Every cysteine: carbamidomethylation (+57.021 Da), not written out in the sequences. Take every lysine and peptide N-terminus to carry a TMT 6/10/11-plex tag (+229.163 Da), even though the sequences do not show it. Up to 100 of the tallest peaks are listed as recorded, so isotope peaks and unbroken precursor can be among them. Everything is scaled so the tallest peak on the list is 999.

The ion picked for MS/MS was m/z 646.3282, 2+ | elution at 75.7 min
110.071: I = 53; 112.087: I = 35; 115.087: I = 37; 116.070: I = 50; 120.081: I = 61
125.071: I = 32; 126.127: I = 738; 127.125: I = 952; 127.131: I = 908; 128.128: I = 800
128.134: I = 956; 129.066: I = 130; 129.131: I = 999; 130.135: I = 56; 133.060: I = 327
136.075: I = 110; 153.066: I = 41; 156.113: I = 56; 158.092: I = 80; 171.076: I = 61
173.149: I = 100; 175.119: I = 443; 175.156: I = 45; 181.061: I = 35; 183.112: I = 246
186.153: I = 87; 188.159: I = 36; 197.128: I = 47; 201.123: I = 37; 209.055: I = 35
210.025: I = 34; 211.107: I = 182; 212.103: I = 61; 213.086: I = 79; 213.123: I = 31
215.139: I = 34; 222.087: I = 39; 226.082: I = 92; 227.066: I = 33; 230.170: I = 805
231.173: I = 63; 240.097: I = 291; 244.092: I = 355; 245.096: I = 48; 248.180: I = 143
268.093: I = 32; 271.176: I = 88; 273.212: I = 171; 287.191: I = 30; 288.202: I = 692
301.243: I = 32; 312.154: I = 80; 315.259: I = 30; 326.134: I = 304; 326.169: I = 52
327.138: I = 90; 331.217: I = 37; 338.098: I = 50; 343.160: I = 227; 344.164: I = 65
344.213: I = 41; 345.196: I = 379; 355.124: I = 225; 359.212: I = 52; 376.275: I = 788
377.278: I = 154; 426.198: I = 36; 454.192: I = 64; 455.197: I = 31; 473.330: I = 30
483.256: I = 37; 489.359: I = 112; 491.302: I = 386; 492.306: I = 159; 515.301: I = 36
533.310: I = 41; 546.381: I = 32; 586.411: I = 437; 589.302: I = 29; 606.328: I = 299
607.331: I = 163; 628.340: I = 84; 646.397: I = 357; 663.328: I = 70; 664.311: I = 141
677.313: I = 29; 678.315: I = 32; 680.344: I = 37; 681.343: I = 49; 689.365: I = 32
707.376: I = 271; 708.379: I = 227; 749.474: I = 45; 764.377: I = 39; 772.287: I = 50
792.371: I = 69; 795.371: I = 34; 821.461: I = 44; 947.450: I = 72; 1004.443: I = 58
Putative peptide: N[Deamidated]FGDQPDIR 99%
Elemental formula: C53[13C]4H87N14[15N]O19 | Calculated mass: 1290.6407 Da | Mass error: +0.9 ppm | Bond coverage: 5 of 8 | From protein: Splicing factor 3B subunit 3 (SF3B3, Q15393) | Residues: 260-268 | Species: Homo sapiens | Observed mass: 1290.642 Da
Labelled peaks:
imm. R-NH3	112.087
imm. F	120.081
reporter ion	126.127
reporter ion	127.125
reporter ion	127.131
reporter ion	128.128
reporter ion	128.134
reporter ion	129.131
reporter ion	130.135
y1-NH3	158.092
y1	175.119
cleaved tag	230.170
cleaved tag 13C	231.173
y2-NH3	271.176
y2	288.202
internal PDI	326.169
b1	345.196
y4-NH3	483.256
y5	628.340
b4	664.311
a5	764.377
b5	792.371
y8	947.450
b7	1004.443

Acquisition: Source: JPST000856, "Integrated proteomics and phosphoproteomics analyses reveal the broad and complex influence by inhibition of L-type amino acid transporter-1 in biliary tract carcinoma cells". Species of origin: Homo sapiens. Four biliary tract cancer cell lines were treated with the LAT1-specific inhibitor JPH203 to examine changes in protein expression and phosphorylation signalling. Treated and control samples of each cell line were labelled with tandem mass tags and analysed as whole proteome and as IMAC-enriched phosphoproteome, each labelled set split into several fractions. Sample conditions: strain: KKU-055; material: biliary tract cancer cells; extract: whole proteome. Peptides were generated by digestion with trypsin. MS used: Q Exactive.